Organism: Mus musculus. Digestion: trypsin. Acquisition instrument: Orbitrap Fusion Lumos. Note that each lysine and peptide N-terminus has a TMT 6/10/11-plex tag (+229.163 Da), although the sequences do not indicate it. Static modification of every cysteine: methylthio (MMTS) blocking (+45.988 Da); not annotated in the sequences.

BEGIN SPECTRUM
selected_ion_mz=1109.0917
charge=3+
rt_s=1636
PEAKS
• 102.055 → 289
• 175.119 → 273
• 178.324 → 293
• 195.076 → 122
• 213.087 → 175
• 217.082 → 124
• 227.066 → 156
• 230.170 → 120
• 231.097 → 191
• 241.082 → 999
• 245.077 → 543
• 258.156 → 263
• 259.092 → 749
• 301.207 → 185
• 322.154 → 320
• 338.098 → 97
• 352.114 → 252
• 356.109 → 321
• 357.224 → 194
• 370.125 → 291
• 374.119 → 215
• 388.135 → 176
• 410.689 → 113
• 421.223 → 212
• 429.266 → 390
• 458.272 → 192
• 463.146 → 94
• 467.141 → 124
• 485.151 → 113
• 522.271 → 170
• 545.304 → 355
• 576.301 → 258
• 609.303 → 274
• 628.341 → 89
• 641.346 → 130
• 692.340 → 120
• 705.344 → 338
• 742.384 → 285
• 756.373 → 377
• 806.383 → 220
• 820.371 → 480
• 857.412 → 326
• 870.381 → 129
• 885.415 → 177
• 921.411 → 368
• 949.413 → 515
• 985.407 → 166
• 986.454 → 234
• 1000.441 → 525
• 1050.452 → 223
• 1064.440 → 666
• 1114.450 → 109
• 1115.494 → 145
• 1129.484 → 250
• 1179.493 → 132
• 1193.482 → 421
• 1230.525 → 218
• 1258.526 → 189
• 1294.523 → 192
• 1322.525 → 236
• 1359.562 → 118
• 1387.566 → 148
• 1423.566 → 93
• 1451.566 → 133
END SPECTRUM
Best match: AQM[Oxidation]EDEDEEEEEEEDEEDNM[Dioxidation]STVMR, probability 50% or AQM[Oxidation]EDEDEEEEEEEDEEDNMSTVM[Dioxidation]R, probability 40%
Positional isomers that this scan does not fully resolve.
Protein: ATP-binding cassette sub-family C member 9 (Abcc9, P70170)
Protein's organism: Mus musculus
Matched peaks, taking the likeliest candidate: y1 (175.119) | y7 (870.381) | y8 (985.407) | y9 (1114.450) | b1 (301.207) | b2 (429.266) | b3 (576.301) | b4 (705.344) | b5 (820.371) | b6 (949.413) | b7 (1064.440) | b8 (1193.482) | b9 (1322.525) | b10 (1451.566) | b4-64 (641.346) | b5-64 (756.373) | b6-64 (885.415) | b7-64 (1000.441) | b8-64 (1129.484) | b9-64 (1258.526) | b10-64 (1387.566) | a9 (1294.523) | a10 (1423.566) | internal EDE-18 (356.109) | internal EEE-18 (370.125) | internal EDE (374.119) | internal EEE (388.135) | immonium E (102.055) | intact tag (230.170)